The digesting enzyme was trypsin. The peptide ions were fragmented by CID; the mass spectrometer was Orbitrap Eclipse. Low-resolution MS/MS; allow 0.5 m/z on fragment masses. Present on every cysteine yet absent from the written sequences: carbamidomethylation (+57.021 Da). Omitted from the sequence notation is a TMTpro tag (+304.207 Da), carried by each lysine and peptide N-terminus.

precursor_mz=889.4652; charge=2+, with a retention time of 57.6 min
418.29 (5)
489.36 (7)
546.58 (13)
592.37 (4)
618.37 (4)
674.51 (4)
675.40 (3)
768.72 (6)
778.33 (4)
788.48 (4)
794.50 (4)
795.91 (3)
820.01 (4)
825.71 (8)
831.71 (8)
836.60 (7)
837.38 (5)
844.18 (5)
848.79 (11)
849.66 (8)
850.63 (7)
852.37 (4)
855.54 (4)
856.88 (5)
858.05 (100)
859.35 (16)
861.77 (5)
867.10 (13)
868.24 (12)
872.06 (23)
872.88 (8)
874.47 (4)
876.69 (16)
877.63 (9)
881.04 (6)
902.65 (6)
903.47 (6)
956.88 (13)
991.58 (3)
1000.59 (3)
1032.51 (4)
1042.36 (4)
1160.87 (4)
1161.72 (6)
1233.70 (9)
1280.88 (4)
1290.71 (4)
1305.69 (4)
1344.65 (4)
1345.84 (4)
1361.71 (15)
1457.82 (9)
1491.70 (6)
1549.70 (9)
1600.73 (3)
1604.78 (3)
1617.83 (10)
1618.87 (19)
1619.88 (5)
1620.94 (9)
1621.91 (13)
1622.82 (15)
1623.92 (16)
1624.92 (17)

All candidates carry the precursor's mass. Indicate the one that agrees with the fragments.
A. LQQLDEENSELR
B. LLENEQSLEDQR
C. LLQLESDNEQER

The answer is A, LQQLDEENSELR. Compare the matched b and y ions: 9 for A, 2 for B and 3 for C.

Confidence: confident, 99%
Assigned peaks: {"418.29": "b1", "546.58": "b2", "618.37": "y5", "674.51": "b3", "876.69": "y7", "877.63": "y7 isotope", "902.65": "b5", "991.58": "y8", "1160.87": "b7", "1361.71": "b9"}